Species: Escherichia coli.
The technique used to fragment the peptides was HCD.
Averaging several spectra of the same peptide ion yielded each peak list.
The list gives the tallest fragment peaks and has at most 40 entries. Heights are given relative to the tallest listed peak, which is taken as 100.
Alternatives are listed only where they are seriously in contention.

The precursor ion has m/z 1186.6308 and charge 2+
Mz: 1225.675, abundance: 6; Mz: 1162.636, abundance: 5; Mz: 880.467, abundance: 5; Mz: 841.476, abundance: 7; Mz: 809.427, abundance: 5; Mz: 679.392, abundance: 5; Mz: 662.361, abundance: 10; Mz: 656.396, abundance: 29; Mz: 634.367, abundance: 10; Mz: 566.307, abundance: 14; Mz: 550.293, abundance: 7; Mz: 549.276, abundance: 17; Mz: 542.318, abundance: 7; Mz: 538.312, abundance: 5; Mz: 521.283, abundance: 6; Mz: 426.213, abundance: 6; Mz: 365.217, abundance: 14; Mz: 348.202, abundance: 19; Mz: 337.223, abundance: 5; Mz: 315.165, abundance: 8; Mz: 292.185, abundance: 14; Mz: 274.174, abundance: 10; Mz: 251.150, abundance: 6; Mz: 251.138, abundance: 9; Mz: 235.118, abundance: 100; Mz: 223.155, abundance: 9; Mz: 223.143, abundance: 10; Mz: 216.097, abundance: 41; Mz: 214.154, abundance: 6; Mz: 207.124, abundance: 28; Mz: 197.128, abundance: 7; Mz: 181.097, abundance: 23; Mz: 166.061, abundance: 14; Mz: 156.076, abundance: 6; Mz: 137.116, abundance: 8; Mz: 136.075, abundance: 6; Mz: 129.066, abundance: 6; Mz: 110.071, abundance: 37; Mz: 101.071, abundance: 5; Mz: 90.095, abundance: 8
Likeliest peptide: TNVPHIFAIGDIVGQPM[Carbamidomethyl]LAH[Carbamidomethyl]K, 0.65; else TNVPHIFAIGD[Carbamidomethyl]IVGQPM[Carbamidomethyl]LAHK, 0.15; else TNVPHIFAIGD[Carbamidomethyl]IVGQPMLAH[Carbamidomethyl]K, 0.05
These differ only in where the modification sits.
Peak assignments (top candidate): Q immonium = 101.07 | H immonium = 110.07 | b(2) = 216.10 | b(3) = 315.17 | int(PHI) = 348.20 | a(5) = 521.28 | b(5) = 549.28 | int(PHIFA) = 566.31 | a(6) = 634.37 | b(6) = 662.36 | int(PHIFAI) = 679.39 | b(7) = 809.43 | b(8) = 880.47